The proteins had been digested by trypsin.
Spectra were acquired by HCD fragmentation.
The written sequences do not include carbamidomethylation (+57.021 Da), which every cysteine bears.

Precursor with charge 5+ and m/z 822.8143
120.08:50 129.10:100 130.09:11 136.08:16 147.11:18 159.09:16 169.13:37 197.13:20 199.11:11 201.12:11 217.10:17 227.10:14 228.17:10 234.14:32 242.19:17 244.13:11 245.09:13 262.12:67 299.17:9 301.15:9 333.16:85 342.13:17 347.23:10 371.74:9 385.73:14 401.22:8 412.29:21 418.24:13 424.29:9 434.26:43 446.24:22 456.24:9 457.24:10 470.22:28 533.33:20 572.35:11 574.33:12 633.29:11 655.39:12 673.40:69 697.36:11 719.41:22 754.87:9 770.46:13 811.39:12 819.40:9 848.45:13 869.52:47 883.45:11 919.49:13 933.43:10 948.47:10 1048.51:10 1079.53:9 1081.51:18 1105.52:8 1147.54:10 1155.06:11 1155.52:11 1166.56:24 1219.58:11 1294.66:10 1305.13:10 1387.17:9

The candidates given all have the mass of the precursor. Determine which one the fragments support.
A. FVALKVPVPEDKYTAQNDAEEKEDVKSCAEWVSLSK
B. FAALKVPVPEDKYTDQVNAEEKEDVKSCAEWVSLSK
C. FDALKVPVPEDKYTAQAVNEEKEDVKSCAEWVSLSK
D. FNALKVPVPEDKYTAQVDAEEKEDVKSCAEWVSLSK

D. b and y ions matched: 16 for A, 15 for B, 16 for C and 26 for D.

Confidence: 0.99
Explained peaks: 120.08 F immonium, 129.10 y_1-H2O, 130.09 y_1-NH3, 136.08 Y immonium, 147.11 y_1, 159.09 W immonium, 169.13 internal VP-CO, 197.13 internal VP, 199.11 internal PE-CO, 201.12 internal SL, 227.10 internal PE, 228.17 internal KV, 234.14 y_2, 242.19 internal LK, 244.13 internal DK, 245.09 b_2-NH3, 262.12 b_2, 299.17 internal NAL, 301.15 internal TAQ, 333.16 b_3, 342.13 internal PED, 347.23 y_3, 385.73 b_7++, 412.29 internal ALKV, 418.24 a_4, 424.29 internal KVPV, 434.26 y_4, 446.24 b_4, 470.22 internal PEDK, 533.33 y_5, 574.33 b_5, 633.29 internal PEDKY, 655.39 b_6-H2O, 673.40 b_6, 697.36 y_12++, 719.41 y_6, 754.87 y_13++, 770.46 b_7, 819.40 y_14++, 848.45 y_7, 869.52 b_8, 883.45 y_15++, 919.49 y_8, 1079.53 y_9, 1105.52 y_19++, 1155.06 y_20++, 1166.56 y_10, 1294.66 y_11, 1305.13 y_23++